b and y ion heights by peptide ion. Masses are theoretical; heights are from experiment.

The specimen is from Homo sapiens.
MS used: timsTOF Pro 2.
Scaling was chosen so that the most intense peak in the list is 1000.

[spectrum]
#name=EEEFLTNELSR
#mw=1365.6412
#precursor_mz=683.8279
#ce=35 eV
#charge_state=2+
m/z           intensidad    asignación
259.09        154           b2
262.15        188           y2
375.24        179           y3
388.14        248           b3
504.28        174           y4
535.20        114           b4
618.32        254           y5
648.29        57            b5
719.37        1000          y6
749.34        74            b6
832.45        339           y7
863.38        174           b7
979.52        125           y8
992.42        177           b8
1108.56       28            y9

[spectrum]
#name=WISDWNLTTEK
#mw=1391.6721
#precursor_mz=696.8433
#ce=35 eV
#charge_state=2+
m/z           intensidad    asignación
276.16        165           y2
300.17        309           b2
377.20        634           y3
387.20        196           b3
478.25        1000          y4
502.23        139           b4
591.33        278           y5
688.31        242           b5
705.38        443           y6
802.35        52            b6
891.46        325           y7
915.44        119           b7
1006.48       242           y8
1093.52       557           y9
1117.53       62            b9
1206.60       227           y10

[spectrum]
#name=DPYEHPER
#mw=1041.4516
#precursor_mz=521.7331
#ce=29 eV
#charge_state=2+
m/z           intensidad    asignación
376.15        540           b3
401.21        629           y3
505.19        416           b4
538.27        1000          y4
642.25        112           b5
667.32        472           y5
739.30        124           b6
830.38        686           y6
868.35        247           b7
927.43        247           y7

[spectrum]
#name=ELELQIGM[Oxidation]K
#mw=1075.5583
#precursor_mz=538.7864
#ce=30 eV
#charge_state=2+
m/z           intensidad    asignación
243.13        625           b2
351.17        706           y3
372.18        322           b3
464.25        661           y4
485.26        196           b4
592.31        455           y5
613.32        322           b5
705.40        536           y6
783.42        134           b7
834.44        1000          y7

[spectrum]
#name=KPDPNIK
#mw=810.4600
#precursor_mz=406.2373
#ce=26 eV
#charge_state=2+
m/z           intensidad    asignación
341.18        328           b3
374.24        394           y3
471.29        1000          y4
552.28        688           b5
586.32        558           y5
665.36        558           b6
683.37        803           y6

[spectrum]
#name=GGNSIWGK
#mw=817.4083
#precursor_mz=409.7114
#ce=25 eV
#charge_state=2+
m/z           intensidad    asignación
204.13        158           y2
316.13        303           b4
390.21        1000          y3
429.21        217           b5
503.30        441           y4
590.33        388           y5
615.29        138           b6
704.37        276           y6

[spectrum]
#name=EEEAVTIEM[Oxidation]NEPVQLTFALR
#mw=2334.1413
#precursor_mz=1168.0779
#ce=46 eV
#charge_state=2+
m/z           intensidad    asignación
288.20        625           y2
359.24        292           y3
388.14        1000          b3
459.17        778           b4
506.31        306           y4
558.24        875           b5
607.36        306           y5
659.29        306           b6
720.44        542           y6
772.37        556           b7
848.50        139           y7
901.41        139           b8
1044.62       444           y9
1048.45       306           b9
1162.49       139           b10
1173.66       181           y10
1291.54       319           b11

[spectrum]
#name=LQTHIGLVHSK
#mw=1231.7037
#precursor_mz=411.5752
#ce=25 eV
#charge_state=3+
m/z           intensidad    asignación
234.14        667           y2
343.20        145           b3
371.20        667           y3
445.76        913           y8^2+
470.27        377           y4
480.26        667           b4
496.29        812           y9^2+
560.32        826           y10^2+
583.36        333           y5
593.34        203           b5
640.38        551           y6
650.36        1000          b6
753.46        667           y7
763.45        667           b7
890.52        159           y8

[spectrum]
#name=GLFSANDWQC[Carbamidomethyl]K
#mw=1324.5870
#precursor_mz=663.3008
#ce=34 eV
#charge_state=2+
m/z           intensidad    asignación
307.14        388           y2
318.18        1000          b3
405.21        687           b4
435.20        507           y3
476.25        328           b5
621.28        179           y4
736.31        463           y5
850.35        612           y6
921.39        672           y7
1008.42       373           y8
1155.49       597           y9

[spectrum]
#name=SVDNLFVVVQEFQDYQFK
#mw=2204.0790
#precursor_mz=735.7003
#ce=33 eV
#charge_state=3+
m/z           intensidad    asignación
294.18        628           y2
422.24        657           y3
529.26        643           b5
585.30        657           y4
616.78        1000          y9^2+
666.32        500           y10^2+
676.33        628           b6
700.33        457           y5
775.40        700           b7
828.39        157           y6
874.47        371           b8
1232.56       543           y9

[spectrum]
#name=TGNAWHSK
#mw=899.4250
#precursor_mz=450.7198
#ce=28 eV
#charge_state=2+
m/z           intensidad    asignación
371.20        1000          y3
557.28        634           y4
628.32        76            y5
667.29        69            b6
742.36        83            y6
754.33        255           b7
799.38        255           y7

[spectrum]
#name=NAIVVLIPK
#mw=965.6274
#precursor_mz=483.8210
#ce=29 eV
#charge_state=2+
m/z           intensidad    asignación
244.17        931           y2
299.17        604           b3
470.33        500           y4
569.40        1000          y5
668.47        724           y6
781.55        396           y7

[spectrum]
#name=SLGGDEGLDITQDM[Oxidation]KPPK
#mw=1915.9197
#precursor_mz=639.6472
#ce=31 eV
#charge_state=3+
m/z           intensidad    asignación
244.17        425           y2
341.22        466           y3
469.31        329           y4
594.80        767           y10^2+
679.85        288           y12^2+
729.34        603           b8
731.38        137           y6
801.89        575           y14^2+
830.40        808           y15^2+
858.91        1000          y16^2+
859.43        315           y7
1073.57       384           y9

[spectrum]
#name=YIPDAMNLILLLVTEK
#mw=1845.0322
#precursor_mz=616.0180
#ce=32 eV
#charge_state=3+
m/z           intensidad    asignación
377.20        521           y3
476.27        792           y4
589.36        917           y5
702.44        1000          y6
805.35        708           b7
815.52        708           y7
1155.73       1000          y10